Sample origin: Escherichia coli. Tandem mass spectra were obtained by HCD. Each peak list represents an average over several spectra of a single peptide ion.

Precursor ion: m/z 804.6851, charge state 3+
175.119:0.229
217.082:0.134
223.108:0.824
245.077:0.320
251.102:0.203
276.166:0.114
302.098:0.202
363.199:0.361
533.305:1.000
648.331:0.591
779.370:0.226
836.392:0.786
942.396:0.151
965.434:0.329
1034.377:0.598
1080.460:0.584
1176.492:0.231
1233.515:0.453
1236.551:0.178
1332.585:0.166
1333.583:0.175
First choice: SYQEYRDYAGVDEGMN(+0.98)GLSTR
Confidence: firm
Calculated monoisotopic mass: 2411.0336 Da
Share of listed intensity explained: 92%
Cleavages seen: 13 of 20
Protein: Serine/threonine kinase YeaG (yeaG, P0ACY3)
Organism: Escherichia coli
Assignments: 175.119 (y1), 276.166 (y2), 363.199 (y3), 533.305 (y5), 648.331 (y6), 779.370 (y7), 836.392 (y8), 965.434 (y9), 1080.460 (y10), 1236.551 (y12), 251.102 (b2), 942.396 (b7), 1176.492 (b9), 1233.515 (b10), 1332.585 (b11), 223.108 (a2), 217.082 (int(DE-CO)), 245.077 (int(DE)), 302.098 (int(DEG)), 1333.583 (b11 M+1)